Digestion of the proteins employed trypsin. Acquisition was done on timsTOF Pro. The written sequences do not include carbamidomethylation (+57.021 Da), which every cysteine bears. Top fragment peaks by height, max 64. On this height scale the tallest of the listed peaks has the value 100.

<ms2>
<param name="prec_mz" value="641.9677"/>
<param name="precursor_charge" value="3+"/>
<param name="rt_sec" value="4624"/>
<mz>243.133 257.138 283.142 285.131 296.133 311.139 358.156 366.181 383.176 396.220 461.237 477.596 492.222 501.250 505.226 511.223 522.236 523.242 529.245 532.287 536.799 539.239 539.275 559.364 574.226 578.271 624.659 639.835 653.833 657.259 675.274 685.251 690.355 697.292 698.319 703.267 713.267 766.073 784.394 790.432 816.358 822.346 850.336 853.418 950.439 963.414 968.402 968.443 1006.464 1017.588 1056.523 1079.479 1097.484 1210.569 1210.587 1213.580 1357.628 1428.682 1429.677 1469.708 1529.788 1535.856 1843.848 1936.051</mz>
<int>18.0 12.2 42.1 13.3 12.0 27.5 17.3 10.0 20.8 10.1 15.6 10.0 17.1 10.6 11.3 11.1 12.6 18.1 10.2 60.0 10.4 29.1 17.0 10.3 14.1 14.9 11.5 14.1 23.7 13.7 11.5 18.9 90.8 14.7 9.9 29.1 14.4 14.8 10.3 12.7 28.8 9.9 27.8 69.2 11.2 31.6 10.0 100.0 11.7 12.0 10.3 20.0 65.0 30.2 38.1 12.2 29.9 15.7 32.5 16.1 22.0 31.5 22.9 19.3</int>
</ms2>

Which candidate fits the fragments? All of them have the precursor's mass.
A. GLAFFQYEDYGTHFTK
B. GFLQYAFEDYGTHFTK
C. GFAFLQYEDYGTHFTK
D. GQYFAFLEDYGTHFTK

D (GQYFAFLEDYGTHFTK). Matched b and y ion counts: 5 for A, 5 for B, 5 for C and 8 for D.

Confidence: firm
Explained peaks:
296.13 → int. GTH
366.18 → int. FAF
461.24 → int. AFLE
505.23 → int. FLED
529.25 → int. YFAF
532.29 → y4
690.36 → y6
697.29 → b6-17
853.42 → y7
950.44 → y8-18
968.44 → y8
1079.48 → y9-18
1097.48 → y9
1210.57 → y10
1357.63 → y11
1428.68 → y12